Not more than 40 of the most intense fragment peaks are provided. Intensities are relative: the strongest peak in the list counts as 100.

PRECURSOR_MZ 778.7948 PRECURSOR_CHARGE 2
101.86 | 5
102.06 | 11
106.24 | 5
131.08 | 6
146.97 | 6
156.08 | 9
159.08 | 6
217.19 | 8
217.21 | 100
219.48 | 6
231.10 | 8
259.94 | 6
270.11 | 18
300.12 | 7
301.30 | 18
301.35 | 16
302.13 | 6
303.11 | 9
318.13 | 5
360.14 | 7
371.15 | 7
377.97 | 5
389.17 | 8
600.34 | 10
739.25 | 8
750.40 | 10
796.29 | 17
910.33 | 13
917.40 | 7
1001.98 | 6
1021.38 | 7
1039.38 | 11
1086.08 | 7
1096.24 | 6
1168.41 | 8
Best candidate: ASETEENGSDSFM[+15.9949]H
Est. probability: 0.98
Calculated monoisotopic mass: 1555.5733 Da
Explained intensity: 31%
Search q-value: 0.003
Cleavage: one end was not made by the enzyme
Stretches of unproven order: A1-S2, E3-T4, G8-F12
What each peak is:
E immonium	102.06
a2+	131.08
y1+	156.08
b2+	159.08
b3-H2O+	270.11
y2+	303.11
b4-H2O+	371.15
b4+	389.17
y7+	796.29
y8+	910.33
y9+	1039.38
y10+	1168.41

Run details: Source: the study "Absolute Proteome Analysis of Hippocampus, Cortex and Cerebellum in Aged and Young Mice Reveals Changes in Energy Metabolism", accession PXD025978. The sample is from Mus musculus. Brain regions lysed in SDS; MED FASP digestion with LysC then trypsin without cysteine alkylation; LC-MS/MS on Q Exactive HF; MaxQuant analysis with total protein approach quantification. Experimental condition: strain: C57BL/10J; extract: SDS lysate, MED FASP LysC and trypsin digest. Protease for the digest: trypsin. The measurements used Q Exactive HF as the mass spectrometer and HCD for fragmentation.